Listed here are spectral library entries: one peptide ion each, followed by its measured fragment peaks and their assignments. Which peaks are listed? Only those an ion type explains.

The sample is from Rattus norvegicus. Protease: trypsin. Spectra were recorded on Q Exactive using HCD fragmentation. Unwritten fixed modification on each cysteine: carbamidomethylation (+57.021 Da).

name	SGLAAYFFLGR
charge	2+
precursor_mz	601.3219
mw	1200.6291
Peak m/z     rel_int [%]  label
======================================
175.119      36           y1+
258.145      90           b3+
329.184      12           b4+
400.221      12           b5+
492.293      30           y4+
639.359      49           y5+
802.420      79           y6+
873.464      100          y7+
944.492      77           y8+
Confidence: 99%